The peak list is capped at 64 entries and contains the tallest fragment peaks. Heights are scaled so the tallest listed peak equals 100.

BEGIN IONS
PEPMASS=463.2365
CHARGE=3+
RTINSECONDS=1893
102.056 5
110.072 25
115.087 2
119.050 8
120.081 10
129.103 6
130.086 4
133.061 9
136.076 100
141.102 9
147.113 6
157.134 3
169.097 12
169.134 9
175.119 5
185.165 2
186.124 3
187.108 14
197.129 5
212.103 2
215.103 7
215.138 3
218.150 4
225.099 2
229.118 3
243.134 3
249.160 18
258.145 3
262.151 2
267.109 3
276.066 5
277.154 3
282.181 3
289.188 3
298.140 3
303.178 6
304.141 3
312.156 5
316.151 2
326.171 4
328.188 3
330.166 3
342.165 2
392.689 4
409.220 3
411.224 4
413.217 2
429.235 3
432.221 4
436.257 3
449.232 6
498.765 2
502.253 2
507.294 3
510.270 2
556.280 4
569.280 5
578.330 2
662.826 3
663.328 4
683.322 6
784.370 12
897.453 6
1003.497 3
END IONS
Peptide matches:
1. YLDVLTNHEQR (0.99)
Chemical formula: C60H94N18O20; Monoisotopic mass: 1386.6892 Da; Intensity explained: 62%; Bonds covered: 9 of 10; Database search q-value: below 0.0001; Stretches of unproven order: Y1-L2
Labelled peaks: 175.119 -> y1, 303.178 -> y2, 432.221 -> y3, 569.280 -> y4, 683.322 -> y5, 342.165 -> y5^2, 784.370 -> y6, 392.689 -> y6^2, 897.453 -> y7, 449.232 -> y7^2, 498.765 -> y8^2, 556.280 -> y9^2, 277.154 -> b2, 249.160 -> a2, 187.108 -> internal DV-CO, 197.129 -> internal LT-H2O, 215.103 -> internal DV, 215.138 -> internal LT, 229.118 -> internal LD, 267.109 -> internal HE, 328.188 -> internal LDV, 429.235 -> internal DVLT, 102.056 -> imm E, 110.072 -> imm H, 136.076 -> imm Y

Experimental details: Cleavage enzyme: trypsin. Precursor fragmentation: HCD.